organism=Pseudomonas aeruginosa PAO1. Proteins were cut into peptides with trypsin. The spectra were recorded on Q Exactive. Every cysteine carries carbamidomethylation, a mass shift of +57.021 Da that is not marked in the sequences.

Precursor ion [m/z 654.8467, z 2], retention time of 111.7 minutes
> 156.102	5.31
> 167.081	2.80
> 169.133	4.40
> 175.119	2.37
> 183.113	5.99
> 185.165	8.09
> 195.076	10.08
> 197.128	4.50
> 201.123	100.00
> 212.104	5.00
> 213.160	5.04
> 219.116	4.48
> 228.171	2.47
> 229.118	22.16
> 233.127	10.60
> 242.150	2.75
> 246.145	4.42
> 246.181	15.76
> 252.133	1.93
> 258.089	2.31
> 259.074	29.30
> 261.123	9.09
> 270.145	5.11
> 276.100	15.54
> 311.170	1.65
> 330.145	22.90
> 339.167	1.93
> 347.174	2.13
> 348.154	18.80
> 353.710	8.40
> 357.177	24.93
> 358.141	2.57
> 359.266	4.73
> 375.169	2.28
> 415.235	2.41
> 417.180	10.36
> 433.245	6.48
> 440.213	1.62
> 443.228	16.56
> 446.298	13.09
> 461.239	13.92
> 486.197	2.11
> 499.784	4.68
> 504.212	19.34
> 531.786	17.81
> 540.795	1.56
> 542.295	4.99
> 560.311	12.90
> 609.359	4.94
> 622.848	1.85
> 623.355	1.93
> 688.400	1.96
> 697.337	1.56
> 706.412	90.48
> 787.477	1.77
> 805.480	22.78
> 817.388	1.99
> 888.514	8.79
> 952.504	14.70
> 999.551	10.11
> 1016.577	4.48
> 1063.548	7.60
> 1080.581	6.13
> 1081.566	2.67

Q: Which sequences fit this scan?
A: {"DIQM[Oxidation]VPYSIVK": "near certain"}

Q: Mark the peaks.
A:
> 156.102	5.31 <unassigned>
> 167.081	2.80 <unassigned>
> 169.133	4.40 <VP-CO internal>
> 175.119	2.37 <unassigned>
> 183.113	5.99 <unassigned>
> 185.165	8.09 <IV-CO internal>
> 195.076	10.08 <unassigned>
> 197.128	4.50 <VP internal>
> 201.123	100.00 <a2>
> 212.104	5.00 <unassigned>
> 213.160	5.04 <IV internal>
> 219.116	4.48 <unassigned>
> 228.171	2.47 <y2-H2O>
> 229.118	22.16 <b2>
> 233.127	10.60 <PY-CO internal>
> 242.150	2.75 <IQ internal>
> 246.145	4.42 <unassigned>
> 246.181	15.76 <y2>
> 252.133	1.93 <unassigned>
> 258.089	2.31 <unassigned>
> 259.074	29.30 <unassigned>
> 261.123	9.09 <PY internal>
> 270.145	5.11 <unassigned>
> 276.100	15.54 <QM[Oxidation] internal>
> 311.170	1.65 <unassigned>
> 330.145	22.90 <PYS-H2O internal>
> 339.167	1.93 <b3-H2O>
> 347.174	2.13 <unassigned>
> 348.154	18.80 <PYS internal>
> 353.710	8.40 <y6^2>
> 357.177	24.93 <b3>
> 358.141	2.57 <unassigned>
> 359.266	4.73 <y3>
> 375.169	2.28 <QM[Oxidation]V internal>
> 415.235	2.41 <unassigned>
> 417.180	10.36 <unassigned>
> 433.245	6.48 <unassigned>
> 440.213	1.62 <b4-CH4SO>
> 443.228	16.56 <unassigned>
> 446.298	13.09 <y4>
> 461.239	13.92 <PYSI internal>
> 486.197	2.11 <b4-H2O>
> 499.784	4.68 <unassigned>
> 504.212	19.34 <b4>
> 531.786	17.81 <y9-H2O^2>
> 540.795	1.56 <y9^2>
> 542.295	4.99 <unassigned>
> 560.311	12.90 <PYSIV internal>
> 609.359	4.94 <y5>
> 622.848	1.85 <precursor-CH4SO^2>
> 623.355	1.93 <precursor-CH4SO^2 M+1>
> 688.400	1.96 <y6-H2O>
> 697.337	1.56 <unassigned>
> 706.412	90.48 <y6>
> 787.477	1.77 <y7-H2O>
> 805.480	22.78 <y7>
> 817.388	1.99 <unassigned>
> 888.514	8.79 <y8-CH4SO>
> 952.504	14.70 <unassigned>
> 999.551	10.11 <unassigned>
> 1016.577	4.48 <y9-CH4SO>
> 1063.548	7.60 <y9-NH3>
> 1080.581	6.13 <y9>
> 1081.566	2.67 <unassigned>

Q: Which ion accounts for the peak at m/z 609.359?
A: m/z: 609.359 | Ion: y5 | Description: the last 5 residues (YSIVK), charge 1+